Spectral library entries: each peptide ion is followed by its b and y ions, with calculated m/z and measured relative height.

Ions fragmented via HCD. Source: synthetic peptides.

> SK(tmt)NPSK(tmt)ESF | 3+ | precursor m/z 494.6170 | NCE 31
    166.086 (440) y1
    253.118 (130) y2
    382.161 (180) y3
    445.297 (959) b2
    462.255 (889) y6++
    550.845 (470) b6++
    559.340 (999) b3
    615.366 (280) b7++
    658.882 (120) b8++
    739.419 (480) y4
    826.451 (390) y5
    923.504 (480) y6

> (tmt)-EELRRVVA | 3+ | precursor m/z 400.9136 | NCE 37
    189.123 (115) y2
    300.701 (13) y5++
    357.243 (948) y6++
    359.213 (781) b1
    379.224 (192) b4++
    421.764 (179) y7++
    444.293 (128) y4
    457.274 (77) b5++
    488.255 (999) b2
    506.809 (26) b6++
    601.339 (64) b3

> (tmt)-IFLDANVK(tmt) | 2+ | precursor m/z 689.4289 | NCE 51
    343.254 (999) b1
    376.276 (340) y1
    475.344 (120) y2
    490.323 (450) b2
    589.387 (50) y3
    603.407 (100) b3
    660.424 (70) y4
    718.434 (490) b4
    775.451 (20) y5
    789.471 (50) b5
    888.535 (10) y6
    903.514 (30) b6

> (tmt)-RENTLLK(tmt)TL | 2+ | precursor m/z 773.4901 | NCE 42
    233.150 (63) y2
    386.271 (999) b1
    478.790 (95) b6++
    515.314 (412) b2
    590.407 (856) y3
    629.357 (380) b3
    657.419 (634) b7++
    703.492 (523) y4
    707.943 (159) b8++
    730.405 (222) b4
    816.576 (159) y5
    843.489 (301) b5
    917.623 (143) y6
    956.573 (602) b6
    1031.666 (174) y7
    1160.709 (270) y8

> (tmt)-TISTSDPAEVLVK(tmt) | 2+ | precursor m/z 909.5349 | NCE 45
    331.218 (999) b1
    376.276 (539) y1
    444.302 (360) b2
    475.344 (240) y2
    531.334 (320) b3
    588.428 (150) y3
    632.382 (150) b4
    687.497 (60) y4
    719.414 (100) b5
    834.441 (779) b6
    931.493 (30) b7
    984.629 (50) y7
    1002.531 (70) b8
    1131.573 (100) b9
    1230.641 (20) b10